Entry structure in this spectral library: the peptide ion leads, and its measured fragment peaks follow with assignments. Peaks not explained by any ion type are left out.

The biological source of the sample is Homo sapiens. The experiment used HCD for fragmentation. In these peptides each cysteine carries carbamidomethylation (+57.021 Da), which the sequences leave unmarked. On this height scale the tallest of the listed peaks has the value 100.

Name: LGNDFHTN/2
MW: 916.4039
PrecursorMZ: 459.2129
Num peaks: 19
110.072 22 immonium H
120.082 39 immonium F
133.062 7 y1
143.119 23 a2
171.113 37 b2
234.110 10 y2
285.137 17 internal-FH
353.159 19 y3-H2O
371.171 39 y3
500.227 16 y4-H2O
501.213 8 y4-NH3
514.206 9 internal-NDFH
518.239 21 y4
615.261 10 y5-H2O
729.299 10 y6-H2O
747.312 28 y6
786.327 34 y7-H2O
787.310 34 y7-NH3
804.334 100 y7
Conf.: almost certain

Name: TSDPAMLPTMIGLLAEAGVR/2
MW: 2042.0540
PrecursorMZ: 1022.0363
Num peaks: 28
141.102 2 internal-PA-CO
169.097 11 internal-PA
284.124 4 internal-DPA
286.104 3 b3-H2O
300.138 18 internal-PAM
304.114 3 b3
402.246 4 y4
413.222 9 internal-PAML
415.165 3 internal-DPAM
454.194 3 b5-H2O
472.204 8 b5
531.290 2 y5
585.234 6 b6-H2O
602.326 4 y6
603.244 17 b6
664.374 2 y13²⁺
698.318 9 b7-H2O
715.410 3 y7
716.328 24 b7
828.493 2 y8
870.480 2 y17²⁺
885.515 14 y9
998.600 7 y10
1129.640 3 y11
1230.688 3 y12
1327.741 100 y13
1440.824 16 y14
1571.866 5 y15
Conf.: almost certain

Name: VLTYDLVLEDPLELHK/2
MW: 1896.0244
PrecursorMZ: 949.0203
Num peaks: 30
110.072 7 immonium H
136.076 9 immonium Y
185.166 30 a2
213.160 28 b2
237.125 15 internal-TY-CO
251.152 7 internal-LH
265.121 6 internal-TY
266.162 6 y2-H2O
284.172 24 y2
296.197 15 b3-H2O
314.208 17 b3
328.186 7 internal-DLV
380.147 36 internal-TYD
397.256 14 y3
493.230 19 internal-LTYD
526.302 8 y4
574.292 27 b5-H2O
590.328 6 internal-PLELH
592.299 21 b5
677.383 6 a6
687.372 22 b6-H2O
705.381 22 b6
736.436 100 y6
804.442 6 b7
851.456 27 y7
962.504 6 y8-H2O
980.504 32 y8
1093.589 81 y9
1192.648 41 y10
1305.749 6 y11
Conf.: almost certain

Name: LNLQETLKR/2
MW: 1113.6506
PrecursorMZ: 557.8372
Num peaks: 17
175.120 36 y1
200.141 28 a2
211.109 19 b2-NH3
228.136 100 b2
242.152 7 internal-LQ
341.222 22 b3
387.730 16 y6²⁺
444.272 41 y7²⁺
492.782 8 y8-NH3²⁺
501.294 29 y8²⁺
517.350 29 y4
549.328 17 parent-NH3²⁺
646.394 66 y5
757.431 19 y6-NH3
774.453 88 y6
887.542 80 y7
1001.583 20 y8
Conf.: almost certain